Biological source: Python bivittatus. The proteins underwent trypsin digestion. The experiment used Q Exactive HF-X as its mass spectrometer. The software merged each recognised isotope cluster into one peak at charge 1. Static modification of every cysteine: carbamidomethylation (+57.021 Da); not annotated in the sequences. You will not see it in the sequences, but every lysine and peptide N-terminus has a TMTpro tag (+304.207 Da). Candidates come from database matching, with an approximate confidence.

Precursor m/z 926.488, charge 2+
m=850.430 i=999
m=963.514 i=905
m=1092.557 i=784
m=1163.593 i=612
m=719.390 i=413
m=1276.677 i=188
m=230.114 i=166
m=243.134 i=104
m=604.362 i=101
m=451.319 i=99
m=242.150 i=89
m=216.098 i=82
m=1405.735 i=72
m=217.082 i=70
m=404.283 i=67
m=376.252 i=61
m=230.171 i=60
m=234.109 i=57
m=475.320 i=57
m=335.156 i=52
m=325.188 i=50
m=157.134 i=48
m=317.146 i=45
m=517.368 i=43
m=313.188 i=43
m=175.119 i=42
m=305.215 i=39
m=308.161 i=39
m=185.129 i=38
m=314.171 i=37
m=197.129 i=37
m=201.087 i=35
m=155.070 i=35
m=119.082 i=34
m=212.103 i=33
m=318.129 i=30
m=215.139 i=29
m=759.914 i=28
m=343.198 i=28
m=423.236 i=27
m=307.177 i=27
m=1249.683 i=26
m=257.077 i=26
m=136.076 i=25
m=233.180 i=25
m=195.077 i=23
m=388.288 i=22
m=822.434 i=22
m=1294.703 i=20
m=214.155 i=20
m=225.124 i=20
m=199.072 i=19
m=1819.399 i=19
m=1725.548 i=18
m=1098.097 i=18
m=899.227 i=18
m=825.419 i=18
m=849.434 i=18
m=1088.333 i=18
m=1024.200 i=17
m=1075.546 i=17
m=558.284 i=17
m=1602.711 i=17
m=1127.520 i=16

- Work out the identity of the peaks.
  b5 850.430; b6 963.514; b7 1092.557; b8 1163.593; b4 719.390; b9 1276.677; internal TQ 230.114; internal LE 243.134; b3 604.362; internal LQ 242.150; y2-H2O 216.098; y2-NH3 217.082; b1 376.252; y2 234.109; b2 475.320; y3 335.156; internal QIT-H2O 325.188; internal AL-CO 157.134; y3-H2O 317.146; internal ALQ 313.188; intact tag 305.215; internal AL 185.129; internal LEA 314.171; internal IT-H2O 197.129; internal EA 201.087; internal TQ-H2O 212.103; y3-NH3 318.129; internal IT 215.139; internal QIT 343.198; a5 822.434; internal LQ-CO 214.155; internal LE-H2O 225.124; y5-H2O 558.284

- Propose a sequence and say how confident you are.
  AVEDMLEALQITQS
Probability: 99%
Runners-up: none close

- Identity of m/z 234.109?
  Peak at m/z 234.109, assigned y2: the last 2 residues (QS), charge 1+.

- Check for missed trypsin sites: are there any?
  No missed cleavages.